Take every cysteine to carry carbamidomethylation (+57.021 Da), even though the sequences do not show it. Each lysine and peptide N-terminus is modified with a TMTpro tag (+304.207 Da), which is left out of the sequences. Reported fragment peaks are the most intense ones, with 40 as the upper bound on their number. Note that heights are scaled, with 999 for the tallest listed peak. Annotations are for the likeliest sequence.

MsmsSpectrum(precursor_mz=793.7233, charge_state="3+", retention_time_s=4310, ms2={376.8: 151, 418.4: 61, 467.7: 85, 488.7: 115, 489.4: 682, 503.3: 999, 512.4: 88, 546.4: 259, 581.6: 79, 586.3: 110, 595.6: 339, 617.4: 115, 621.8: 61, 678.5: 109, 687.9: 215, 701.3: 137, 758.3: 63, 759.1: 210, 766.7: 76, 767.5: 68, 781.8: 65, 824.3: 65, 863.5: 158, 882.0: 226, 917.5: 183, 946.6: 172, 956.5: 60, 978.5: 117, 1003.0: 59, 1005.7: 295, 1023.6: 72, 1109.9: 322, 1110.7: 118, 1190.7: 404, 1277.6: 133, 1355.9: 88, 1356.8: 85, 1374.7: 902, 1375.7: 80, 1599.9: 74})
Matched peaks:
617.4: y5
863.5: y7 +MD
978.5: y8 +D
1190.7: y10 +PD
1277.6: y11 +S
1374.7: y12 +P
687.9: y12^2
1599.9: y15 +D[-18.0106]GA
418.4: b1 +L
546.4: b2 +Q
467.7: b6^2
1005.7: b7 +A
503.3: b7^2
595.6: b9^2 +PS
701.3: b11^2 +PD
759.1: b12^2 +D
824.3: b13^2 +M
882.0: b14^2 +D
946.6: b15^2 +E
1003.0: b16^2 +L
586.3: b9-18^2
917.5: y17^2 or b6-17
1375.7: y12 13C
Rank 1: LQPHD[-18.0106]GAPSPDDMDELLSR (highly likely)
Calculated monoisotopic mass: 2378.1497 Da
Mass error: -0.7 ppm
Species: Streptomyces venezuelae

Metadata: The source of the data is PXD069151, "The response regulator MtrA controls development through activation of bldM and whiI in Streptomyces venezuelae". Species of origin: Streptomyces venezuelae. Experimental condition: strain: NRRL B-65442; material: mycelium from agar colonies; time: 5 days; mixed channels: wild type and mtrA deletion, each on MYM agar and R2YE agar; genome: NZ_CP018074.1. Proteolysis: trypsin. For these measurements the instrument was Orbitrap Eclipse and fragmentation was done by CID. The fragment scans are low resolution (about ±0.5 m/z).